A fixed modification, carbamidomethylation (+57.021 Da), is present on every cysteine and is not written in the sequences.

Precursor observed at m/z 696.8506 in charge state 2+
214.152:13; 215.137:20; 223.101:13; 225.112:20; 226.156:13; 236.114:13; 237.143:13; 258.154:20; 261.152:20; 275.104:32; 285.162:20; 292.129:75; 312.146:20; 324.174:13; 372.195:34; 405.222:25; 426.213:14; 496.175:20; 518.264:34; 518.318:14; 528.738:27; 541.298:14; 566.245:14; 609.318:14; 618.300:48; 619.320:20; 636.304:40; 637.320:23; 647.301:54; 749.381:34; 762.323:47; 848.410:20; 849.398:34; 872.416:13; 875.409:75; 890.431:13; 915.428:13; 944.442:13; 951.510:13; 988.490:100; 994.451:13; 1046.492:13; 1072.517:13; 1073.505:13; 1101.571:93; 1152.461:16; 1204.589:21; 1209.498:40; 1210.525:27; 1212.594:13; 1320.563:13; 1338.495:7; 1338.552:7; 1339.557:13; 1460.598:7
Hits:
1. YQLLIDEENQK | almost certain
Modified residues: none
Elemental formula: C61H97N15O22
Explained intensity: 40%
Order not fixed by the main ion series: Y1-Q2, E8-K11
Fragment annotation: b2-NH3 at 275.10, b2 at 292.13, y3-NH3 at 372.20, y4 at 518.26, y5 at 647.30, y6 at 762.32, y7 at 875.41, y8 at 988.49, y9 at 1101.57, y10-NH3 at 1212.59

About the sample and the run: Organism: Oncorhynchus mykiss. Recorded for this sample: material: posterior intestinal mucosa; treatment: Yersinia ruckeri biotype 2 (A7959-11) bath exposure; time: 3 days post exposure; extract: FASP tryptic digest. Peptides were produced with trypsin as the protease. The instrument was TripleTOF 5600.